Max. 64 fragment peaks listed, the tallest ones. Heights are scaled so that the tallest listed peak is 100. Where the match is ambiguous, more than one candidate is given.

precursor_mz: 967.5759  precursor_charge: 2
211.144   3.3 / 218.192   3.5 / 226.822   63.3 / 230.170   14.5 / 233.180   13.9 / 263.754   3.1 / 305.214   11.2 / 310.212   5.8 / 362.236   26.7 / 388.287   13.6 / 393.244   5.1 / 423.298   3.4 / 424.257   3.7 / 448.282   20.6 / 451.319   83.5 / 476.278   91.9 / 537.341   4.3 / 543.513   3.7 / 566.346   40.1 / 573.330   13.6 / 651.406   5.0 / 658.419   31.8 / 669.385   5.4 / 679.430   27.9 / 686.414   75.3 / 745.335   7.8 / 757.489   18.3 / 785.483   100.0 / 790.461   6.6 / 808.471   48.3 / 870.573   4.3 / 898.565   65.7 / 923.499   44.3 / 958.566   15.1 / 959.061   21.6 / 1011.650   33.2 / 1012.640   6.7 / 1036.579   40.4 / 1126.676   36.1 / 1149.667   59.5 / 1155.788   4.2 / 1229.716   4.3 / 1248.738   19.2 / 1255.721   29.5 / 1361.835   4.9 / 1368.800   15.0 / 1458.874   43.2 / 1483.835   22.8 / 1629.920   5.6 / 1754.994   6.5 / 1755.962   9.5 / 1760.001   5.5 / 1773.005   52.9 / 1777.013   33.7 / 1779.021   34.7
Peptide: (tmtpro)-GNPLVLLDEIDK(tmtpro) (99%)
Modified residues: a TMTpro tag on the N-terminus and a TMTpro tag on K12; Error: -0.5 ppm; Explained intensity: 78%; Protein: Lon protease (lon, Q6MH16); Protein's organism: Bdellovibrio bacteriovorus; Measured neutral mass: 1933.137 Da; Order not shown by the fragments: none
Peak labels:
- internal PL, 211.144
- cleaved tag, 305.214
- internal PLV, 310.212
- b1, 362.236
- internal PLVL, 423.298
- internal NPLV, 424.257
- a2, 448.282
- y1, 451.319
- b2, 476.278
- y2, 566.346
- b3, 573.330
- internal PLVLLD, 651.406
- a4, 658.419
- b4-NH3, 669.385
- y3, 679.430
- b4, 686.414
- a5, 757.489
- b5, 785.483
- y4-H2O, 790.461
- y4, 808.471
- a6, 870.573
- b6, 898.565
- y5, 923.499
- prec-H2O^2, 958.566
- prec-NH3^2, 959.061
- b7, 1011.650
- y6, 1036.579
- b8, 1126.676
- y7, 1149.667
- y8, 1248.738
- b9, 1255.721
- b10, 1368.800
- y10, 1458.874
- b11, 1483.835

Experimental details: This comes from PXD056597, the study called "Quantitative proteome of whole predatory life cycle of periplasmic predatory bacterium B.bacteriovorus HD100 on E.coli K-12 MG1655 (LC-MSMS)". Organism of origin: Bdellovibrio bacteriovorus HD100. Recorded for this sample: strain: HD100 and K-12 MG1655; material: cell pellet; genotype: wild type; medium: Ca/HEPES buffer. Digestion was done with trypsin. Acquisition was done on Orbitrap Fusion Lumos.